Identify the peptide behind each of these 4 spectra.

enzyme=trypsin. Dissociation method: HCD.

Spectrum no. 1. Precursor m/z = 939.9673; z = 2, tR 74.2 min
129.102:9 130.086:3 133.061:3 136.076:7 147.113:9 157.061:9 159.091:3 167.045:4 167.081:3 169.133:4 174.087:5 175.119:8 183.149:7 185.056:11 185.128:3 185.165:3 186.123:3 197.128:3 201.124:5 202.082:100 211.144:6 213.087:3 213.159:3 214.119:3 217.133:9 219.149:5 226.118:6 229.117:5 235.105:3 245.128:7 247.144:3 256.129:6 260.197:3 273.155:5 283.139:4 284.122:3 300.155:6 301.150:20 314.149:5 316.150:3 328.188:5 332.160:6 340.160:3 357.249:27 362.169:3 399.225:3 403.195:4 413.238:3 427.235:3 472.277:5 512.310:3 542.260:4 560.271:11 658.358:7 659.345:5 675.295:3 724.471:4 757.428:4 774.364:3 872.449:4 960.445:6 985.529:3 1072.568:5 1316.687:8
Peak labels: 147.113 (y1 +K), 260.197 (y2 +L), 357.249 (y3 +P), 472.277 (y4 +D), 658.358 (y5 +W), 757.428 (y6 +V), 872.449 (y7 +D), 985.529 (y8 +L), 1072.568 (y9 +S), 1316.687 (y11 +PF), 202.082 (b2 +SN), 301.150 (b3 +V), 129.102 (y1-H2O), 130.086 (y1-NH3), 185.056 (b2-NH3), 283.139 (b3-H2O), 284.122 (b3-NH3), 174.087 (a2), 273.155 (a3), 183.149 (internal PL-CO), 186.123 (internal NV-CO), 201.124 (internal SL), 211.144 (internal PL), 213.087 (internal DP), 214.119 (internal NV), 217.133 (internal PF-CO), 219.149 (internal VF-CO), 229.117 (internal LD), 235.105 (internal FS), 245.128 (internal PF), 247.144 (internal VF), 314.149 (internal PFS-H2O), 316.150 (internal SLD), 328.188 (internal LDV), 332.160 (internal PFS), 362.169 (internal VFD), 560.271 (internal PFSLD), 159.091 (imm W)
Best candidate: SNVFDPFSLDVWDPLK [99%]
Calculated monoisotopic mass: 1877.9200 Da
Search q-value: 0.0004
Residues the ladder does not order: S1-N2, F4-D5, P6-F7

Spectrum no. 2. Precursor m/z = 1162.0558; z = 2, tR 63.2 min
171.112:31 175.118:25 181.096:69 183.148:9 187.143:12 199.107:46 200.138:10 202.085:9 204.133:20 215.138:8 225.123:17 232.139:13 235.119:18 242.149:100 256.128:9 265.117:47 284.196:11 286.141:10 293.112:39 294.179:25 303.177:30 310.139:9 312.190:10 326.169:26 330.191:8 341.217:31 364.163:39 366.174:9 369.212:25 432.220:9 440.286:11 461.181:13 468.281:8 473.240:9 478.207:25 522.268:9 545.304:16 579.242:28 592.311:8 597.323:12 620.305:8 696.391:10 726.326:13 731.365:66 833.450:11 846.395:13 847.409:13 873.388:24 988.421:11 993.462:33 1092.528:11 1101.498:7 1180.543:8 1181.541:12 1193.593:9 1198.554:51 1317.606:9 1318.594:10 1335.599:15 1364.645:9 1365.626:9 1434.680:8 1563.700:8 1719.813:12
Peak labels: 204.133 (y2 +GK), 364.163 (y3 +C(cam)), 478.207 (y4 +N), 726.326 (y6 +FT), 873.388 (y7 +F), 988.421 (y8 +D), 1101.498 (y9 +L), 1198.554 (y10 +P), 1335.599 (y11 +H), 1434.680 (y12 +V), 1719.813 (y15 +GVE), 293.112 (b2 +YE), 461.181 (y4-NH3), 1180.543 (y10-H2O), 1317.606 (y11-H2O), 1318.594 (y11-NH3), 265.117 (a2), 286.141 (internal GVE), 294.179 (internal PTI-H2O), 312.190 (internal PTI), 326.169 (internal PLD), 366.174 (internal EVH), 369.212 (internal PTIG), 468.281 (internal PTIGV), 473.240 (internal PLDF), 597.323 (internal PTIGVE), 620.305 (internal PLDFF)
Best candidate: YEPTIGVEVHPLDFFTNC(cam)GK [99%]
Calculated monoisotopic mass: 2322.0991 Da
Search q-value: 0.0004
Residues the ladder does not order: Y1-E2, P3-I5, G6-E8, F15-T16, G19-K20

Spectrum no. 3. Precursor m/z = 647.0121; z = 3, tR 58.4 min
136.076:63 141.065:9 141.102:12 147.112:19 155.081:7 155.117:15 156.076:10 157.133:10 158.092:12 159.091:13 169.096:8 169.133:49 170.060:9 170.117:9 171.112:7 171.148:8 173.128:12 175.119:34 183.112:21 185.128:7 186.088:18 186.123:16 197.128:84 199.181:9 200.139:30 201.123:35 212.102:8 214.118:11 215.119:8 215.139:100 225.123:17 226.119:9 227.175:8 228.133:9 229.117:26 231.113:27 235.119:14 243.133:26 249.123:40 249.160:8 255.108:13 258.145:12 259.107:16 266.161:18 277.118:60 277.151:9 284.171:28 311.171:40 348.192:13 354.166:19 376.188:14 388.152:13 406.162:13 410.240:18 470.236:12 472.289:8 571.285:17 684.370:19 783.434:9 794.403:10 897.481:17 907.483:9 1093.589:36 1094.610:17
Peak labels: 147.112 (y1 +K), 284.171 (y2 +H), 470.236 (y4 +GE), 571.285 (y5 +T), 684.370 (y6 +L), 783.434 (y7 +V), 897.481 (y8 +N), 1093.589 (y10 +PV), 243.133 (b2 +EI), 266.161 (y2-H2O), 225.123 (b2-H2O), 354.166 (b3-H2O), 215.139 (a2), 311.171 (internal PVN), 376.188 (internal FEV), 388.152 (internal EFE-H2O), 406.162 (internal EFE), 410.240 (internal VPVN)
Best candidate: EIEFEVVPVNVLTGEHK [99%]
Calculated monoisotopic mass: 1938.0098 Da
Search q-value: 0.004
Residues the ladder does not order: E1-I2, E3-V7, P8-V9, G14-E15

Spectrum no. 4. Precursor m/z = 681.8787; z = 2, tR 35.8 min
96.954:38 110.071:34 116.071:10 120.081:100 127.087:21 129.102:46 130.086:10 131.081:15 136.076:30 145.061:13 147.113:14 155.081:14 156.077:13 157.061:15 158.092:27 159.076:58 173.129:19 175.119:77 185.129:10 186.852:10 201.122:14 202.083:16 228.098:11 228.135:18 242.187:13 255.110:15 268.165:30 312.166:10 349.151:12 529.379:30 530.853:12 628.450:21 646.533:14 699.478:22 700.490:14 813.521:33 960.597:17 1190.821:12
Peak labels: 175.119 (y1 +R), 529.379 (y4 +ILK), 628.450 (y5 +V), 699.478 (y6 +A), 813.521 (y7 +N), 960.597 (y8 +F), 202.083 (b2 +SN), 158.092 (y1-NH3), 349.151 (internal SNF), 120.081 (imm F)
Best candidate: SNSNFNAVILKR [98%]
Calculated monoisotopic mass: 1361.7415 Da
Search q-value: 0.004
Residues the ladder does not order: S1-N2, S3-N4, I9-K11